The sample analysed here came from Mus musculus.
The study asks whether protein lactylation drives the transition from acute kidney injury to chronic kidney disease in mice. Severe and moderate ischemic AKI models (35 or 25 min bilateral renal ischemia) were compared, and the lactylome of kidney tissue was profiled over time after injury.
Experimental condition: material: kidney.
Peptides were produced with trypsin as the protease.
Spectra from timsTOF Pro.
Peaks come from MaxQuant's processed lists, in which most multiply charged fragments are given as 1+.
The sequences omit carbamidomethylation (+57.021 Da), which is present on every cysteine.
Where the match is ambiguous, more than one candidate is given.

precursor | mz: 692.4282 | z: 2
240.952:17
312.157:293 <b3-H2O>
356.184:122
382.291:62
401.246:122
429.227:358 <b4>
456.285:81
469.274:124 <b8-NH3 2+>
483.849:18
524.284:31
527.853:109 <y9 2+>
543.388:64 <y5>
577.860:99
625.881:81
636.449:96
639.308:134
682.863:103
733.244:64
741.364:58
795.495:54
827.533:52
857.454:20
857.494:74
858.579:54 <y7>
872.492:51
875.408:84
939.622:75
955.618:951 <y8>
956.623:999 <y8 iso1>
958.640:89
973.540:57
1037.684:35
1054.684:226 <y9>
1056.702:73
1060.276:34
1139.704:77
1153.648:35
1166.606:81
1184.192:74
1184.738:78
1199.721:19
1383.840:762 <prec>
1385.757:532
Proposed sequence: VTEVPK(hib)TLGLLK
Reliability: unlikely
Close rivals: -
Precursor neutral mass: 1382.842 Da